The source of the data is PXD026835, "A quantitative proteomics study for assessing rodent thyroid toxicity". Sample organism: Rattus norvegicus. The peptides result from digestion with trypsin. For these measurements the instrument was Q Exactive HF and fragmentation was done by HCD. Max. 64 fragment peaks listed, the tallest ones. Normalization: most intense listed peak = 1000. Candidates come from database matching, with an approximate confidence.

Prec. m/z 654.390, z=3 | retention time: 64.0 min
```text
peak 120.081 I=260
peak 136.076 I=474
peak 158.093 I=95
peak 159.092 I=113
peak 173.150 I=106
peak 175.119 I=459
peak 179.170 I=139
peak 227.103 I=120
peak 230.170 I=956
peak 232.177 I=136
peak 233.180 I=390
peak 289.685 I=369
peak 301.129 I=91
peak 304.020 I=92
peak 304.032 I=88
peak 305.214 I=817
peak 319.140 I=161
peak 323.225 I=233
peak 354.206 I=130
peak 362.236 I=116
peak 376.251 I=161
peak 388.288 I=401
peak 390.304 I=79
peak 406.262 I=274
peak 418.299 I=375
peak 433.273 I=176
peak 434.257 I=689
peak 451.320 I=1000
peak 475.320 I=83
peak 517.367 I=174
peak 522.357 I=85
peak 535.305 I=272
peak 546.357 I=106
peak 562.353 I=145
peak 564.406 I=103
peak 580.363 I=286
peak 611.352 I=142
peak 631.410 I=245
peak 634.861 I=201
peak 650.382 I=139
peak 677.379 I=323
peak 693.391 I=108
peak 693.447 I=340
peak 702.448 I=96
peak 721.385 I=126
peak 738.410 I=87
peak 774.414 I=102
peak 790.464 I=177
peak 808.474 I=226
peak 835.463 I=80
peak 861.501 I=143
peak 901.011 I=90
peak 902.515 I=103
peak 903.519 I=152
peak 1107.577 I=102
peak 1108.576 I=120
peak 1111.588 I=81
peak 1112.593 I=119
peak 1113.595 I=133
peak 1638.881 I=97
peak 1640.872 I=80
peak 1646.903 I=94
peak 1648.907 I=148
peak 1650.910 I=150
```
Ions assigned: y1 +K[TMTpro] (451.320) | y2 +E (580.363) | y3 +I (693.447) | y4 +D (808.474) | b1 +[TMTpro]-E (434.257) | b2 +T (535.305) | b3 +W (721.385) | b5²⁺ +K[TMTpro]D (634.861) | y2-H2O (562.353) | y4-H2O (790.464) | a1 (406.262) | a3 (693.391) | internal TWK[TMTpro]D (835.463) | imm(W) (159.092) | whole tag (305.214)
Sequence: [TMTpro]-ETWK[TMTpro]DIEK[TMTpro]
Confidence: 99%
Elemental formula: C71[13C]21H148N14[15N]6O25 | Calculated monoisotopic mass: 1960.1451 Da | Matched intensity: 35% | Cleavages seen: 7 of 7 | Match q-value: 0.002 | Protein: Thiol S-methyltransferase TMT1B (Tmt1b, Q562C4) | Precursor neutral mass: 1960.148 Da